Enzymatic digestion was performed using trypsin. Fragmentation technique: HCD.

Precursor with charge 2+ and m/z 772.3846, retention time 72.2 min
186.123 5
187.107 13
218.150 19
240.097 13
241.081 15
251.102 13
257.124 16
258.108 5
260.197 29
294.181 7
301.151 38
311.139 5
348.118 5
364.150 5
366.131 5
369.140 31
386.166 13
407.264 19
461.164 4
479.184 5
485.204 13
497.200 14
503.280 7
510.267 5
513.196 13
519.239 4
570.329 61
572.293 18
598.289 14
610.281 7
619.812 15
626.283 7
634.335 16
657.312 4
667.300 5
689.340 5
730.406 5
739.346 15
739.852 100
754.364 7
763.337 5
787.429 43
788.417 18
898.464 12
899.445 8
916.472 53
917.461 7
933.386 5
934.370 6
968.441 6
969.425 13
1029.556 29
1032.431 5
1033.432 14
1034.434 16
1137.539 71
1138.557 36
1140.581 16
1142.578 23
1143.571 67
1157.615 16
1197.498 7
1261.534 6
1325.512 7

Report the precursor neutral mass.
Applying (m/z − 1.00728) × 2 yields 1542.755 Da.

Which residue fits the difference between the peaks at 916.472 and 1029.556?
With a residue mass of 113.084, leucine or isoleucine (L/I) matches the gap of 113.084.

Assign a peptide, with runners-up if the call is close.
EEQQLQ[Deamidated]GNINELK, 0.95

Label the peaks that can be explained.
241.081 [b2-18]; 260.197 [y2]; 369.140 [b3-18]; 386.166 [internal-EQQ]; 497.200 [b4-18]; 503.280 [y4]; 610.281 [b5-18]; 634.335 [y11-18(2+)]; 730.406 [y6]; 787.429 [y7]; 898.464 [y8-18]; 899.445 [y8-17]; 916.472 [y8]; 1029.556 [y9]; 1140.581 [y10-17]; 1157.615 [y10]

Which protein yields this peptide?
Early endosome antigen 1 (EEA1, Q15075), residues 953 to 965.

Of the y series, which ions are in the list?
y2, y4, y6, y7, y8, y9 and y10.